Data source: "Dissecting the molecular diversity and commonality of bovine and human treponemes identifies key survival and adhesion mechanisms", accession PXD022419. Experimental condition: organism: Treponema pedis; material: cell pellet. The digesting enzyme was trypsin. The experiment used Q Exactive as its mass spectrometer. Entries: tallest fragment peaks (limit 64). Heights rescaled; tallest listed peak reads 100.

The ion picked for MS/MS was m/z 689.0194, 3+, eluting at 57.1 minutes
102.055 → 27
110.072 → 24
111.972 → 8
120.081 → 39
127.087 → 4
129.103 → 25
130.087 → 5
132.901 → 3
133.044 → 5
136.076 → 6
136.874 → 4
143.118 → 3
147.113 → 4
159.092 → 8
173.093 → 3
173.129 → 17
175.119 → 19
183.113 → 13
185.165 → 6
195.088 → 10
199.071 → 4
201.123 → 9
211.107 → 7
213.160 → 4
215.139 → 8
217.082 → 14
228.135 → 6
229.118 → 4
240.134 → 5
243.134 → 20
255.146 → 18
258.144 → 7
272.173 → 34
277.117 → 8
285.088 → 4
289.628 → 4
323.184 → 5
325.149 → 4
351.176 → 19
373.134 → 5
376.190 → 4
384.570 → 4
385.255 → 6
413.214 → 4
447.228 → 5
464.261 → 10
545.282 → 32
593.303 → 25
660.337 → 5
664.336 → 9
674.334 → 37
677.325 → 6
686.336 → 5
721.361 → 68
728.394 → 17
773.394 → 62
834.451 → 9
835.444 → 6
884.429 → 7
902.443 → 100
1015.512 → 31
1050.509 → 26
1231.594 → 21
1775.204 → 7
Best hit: HGGVLEAGISEIEVEC(cam)LPR, very high, 99%
Precursor mass error: +2.6 ppm; Bonds covered: 15 of 18; Neutral mass: 2064.036 Da; Order taken from the database: H1-G2, G3-V4, S10-E11
Peak annotations:
* 102.055 = imm E
* 110.072 = imm H
* 133.044 = imm C(cam)
* 173.129 = internal-IS-CO
* 175.119 = y1
* 183.113 = internal-IS-H2O
* 185.165 = internal-VL-CO
* 195.088 = b2
* 199.071 = internal-SE-H2O
* 201.123 = internal-IS
* 211.107 = internal-EV-H2O
* 213.160 = internal-VL
* 215.139 = internal-LE-CO
* 217.082 = internal-SE
* 229.118 = internal-EV
* 240.134 = internal-GIS-H2O
* 243.134 = internal-LE
* 255.146 = y2-NH3
* 258.144 = internal-GIS
* 272.173 = y2
* 323.184 = a4
* 351.176 = b4
* 385.255 = y3
* 464.261 = b5
* 545.282 = y4
* 593.303 = b6
* 664.336 = b7
* 674.334 = y5
* 721.361 = b8
* 773.394 = y6
* 834.451 = b9
* 884.429 = y7-H2O
* 902.443 = y7
* 1015.512 = y8
* 1050.509 = b11
* 1231.594 = y10